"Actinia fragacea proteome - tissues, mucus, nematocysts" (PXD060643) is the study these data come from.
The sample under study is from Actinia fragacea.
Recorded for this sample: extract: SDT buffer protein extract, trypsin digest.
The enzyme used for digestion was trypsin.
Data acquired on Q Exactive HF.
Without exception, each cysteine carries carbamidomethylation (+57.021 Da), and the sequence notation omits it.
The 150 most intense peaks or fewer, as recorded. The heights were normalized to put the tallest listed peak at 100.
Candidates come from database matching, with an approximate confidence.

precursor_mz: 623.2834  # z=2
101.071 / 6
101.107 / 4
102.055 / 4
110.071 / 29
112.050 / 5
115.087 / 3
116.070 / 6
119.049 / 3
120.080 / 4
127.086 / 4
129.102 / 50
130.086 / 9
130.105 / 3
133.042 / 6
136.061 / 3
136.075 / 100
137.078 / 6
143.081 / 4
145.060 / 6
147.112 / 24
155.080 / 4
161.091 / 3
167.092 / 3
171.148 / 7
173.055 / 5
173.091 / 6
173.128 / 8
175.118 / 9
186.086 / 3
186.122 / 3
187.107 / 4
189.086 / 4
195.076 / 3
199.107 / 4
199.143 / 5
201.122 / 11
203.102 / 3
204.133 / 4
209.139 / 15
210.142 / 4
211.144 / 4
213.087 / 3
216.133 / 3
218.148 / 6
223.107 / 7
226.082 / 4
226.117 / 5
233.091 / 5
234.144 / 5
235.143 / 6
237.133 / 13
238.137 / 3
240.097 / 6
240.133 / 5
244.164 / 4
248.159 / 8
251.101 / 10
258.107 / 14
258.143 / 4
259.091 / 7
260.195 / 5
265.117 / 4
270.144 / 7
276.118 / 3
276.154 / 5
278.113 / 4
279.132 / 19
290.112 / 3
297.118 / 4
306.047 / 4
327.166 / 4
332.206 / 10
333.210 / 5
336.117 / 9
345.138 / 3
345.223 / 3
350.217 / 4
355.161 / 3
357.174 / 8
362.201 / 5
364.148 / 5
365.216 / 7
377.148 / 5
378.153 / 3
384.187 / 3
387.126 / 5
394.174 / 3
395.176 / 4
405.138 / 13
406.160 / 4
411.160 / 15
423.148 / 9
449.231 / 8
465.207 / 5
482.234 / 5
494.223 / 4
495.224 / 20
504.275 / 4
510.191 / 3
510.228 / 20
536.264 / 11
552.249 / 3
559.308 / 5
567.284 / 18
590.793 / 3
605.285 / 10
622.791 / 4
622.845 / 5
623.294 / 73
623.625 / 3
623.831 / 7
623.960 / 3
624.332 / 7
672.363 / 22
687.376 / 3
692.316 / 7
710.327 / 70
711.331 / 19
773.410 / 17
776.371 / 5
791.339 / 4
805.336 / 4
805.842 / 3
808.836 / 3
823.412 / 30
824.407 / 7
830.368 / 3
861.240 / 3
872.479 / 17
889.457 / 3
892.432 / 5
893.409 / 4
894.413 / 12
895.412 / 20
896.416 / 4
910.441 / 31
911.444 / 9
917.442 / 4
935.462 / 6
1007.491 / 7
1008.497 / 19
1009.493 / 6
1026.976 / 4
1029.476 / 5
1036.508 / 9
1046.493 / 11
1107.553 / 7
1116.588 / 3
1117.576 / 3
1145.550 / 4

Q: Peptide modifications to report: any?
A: No, none to report.

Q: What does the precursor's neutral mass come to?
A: (m/z − 1.00728) × 2 = 1244.552 Da.

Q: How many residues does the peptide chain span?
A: 12 amino acid residues.

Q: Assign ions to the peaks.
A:
101.107 imm K
129.102 y1-H2O
130.086 y1-NH3
130.105 y1-H2O isotope
136.075 imm Y
137.078 imm Y isotope
145.060 a2
147.112 y1
173.055 b2
248.159 y2
336.117 b3
362.201 y3
405.138 b4-H2O
423.148 b4
449.231 y4
536.264 y5
605.285 y6-H2O
692.316 y7-H2O
710.327 y7
711.331 y7 isotope
823.412 y8
892.432 y9-H2O
893.409 y9-NH3
910.441 y9
911.444 y9 isotope

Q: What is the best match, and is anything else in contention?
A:
1. GDYSLSSSSNTK (confidence 0.99)

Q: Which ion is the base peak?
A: Peak m/z 136.075 -> imm Y: the immonium ion of tyrosine.

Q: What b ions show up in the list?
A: b2, b3 and b4.

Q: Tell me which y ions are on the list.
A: y1, y2, y3, y4, y5, y7, y8 and y9.